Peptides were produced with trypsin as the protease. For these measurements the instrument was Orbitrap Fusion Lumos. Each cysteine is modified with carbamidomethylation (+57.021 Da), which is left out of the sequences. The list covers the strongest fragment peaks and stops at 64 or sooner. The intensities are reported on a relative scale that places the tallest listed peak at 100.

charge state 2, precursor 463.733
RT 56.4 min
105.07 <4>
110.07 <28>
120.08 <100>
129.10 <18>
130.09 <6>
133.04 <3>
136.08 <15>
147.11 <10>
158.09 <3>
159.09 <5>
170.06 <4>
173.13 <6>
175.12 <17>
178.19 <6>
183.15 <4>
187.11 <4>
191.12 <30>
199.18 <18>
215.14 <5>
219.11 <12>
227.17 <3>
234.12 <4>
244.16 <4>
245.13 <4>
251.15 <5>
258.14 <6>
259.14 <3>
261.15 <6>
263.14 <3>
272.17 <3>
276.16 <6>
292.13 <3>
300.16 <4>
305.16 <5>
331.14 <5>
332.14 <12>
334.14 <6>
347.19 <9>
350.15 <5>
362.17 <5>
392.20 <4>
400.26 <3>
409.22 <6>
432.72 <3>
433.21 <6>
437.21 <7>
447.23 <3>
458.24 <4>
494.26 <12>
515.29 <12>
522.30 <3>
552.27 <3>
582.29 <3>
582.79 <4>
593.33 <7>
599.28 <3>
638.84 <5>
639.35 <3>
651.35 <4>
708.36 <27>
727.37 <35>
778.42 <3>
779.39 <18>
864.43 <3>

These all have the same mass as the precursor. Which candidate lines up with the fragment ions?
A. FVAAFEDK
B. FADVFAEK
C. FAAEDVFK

Answer: B (FADVFAEK).

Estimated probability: 0.99
Matched peaks: 120.08 immonium F; 191.12 a2; 708.36 y6; 779.39 y7; 129.10 y1-18; 494.26 y4; 219.11 b2; 147.11 y1; 347.19 y3; 593.33 y5; 433.21 b4; 276.16 y2; 258.14 y2-18; 334.14 b3; 130.09 y1-17; 362.17 DVF internal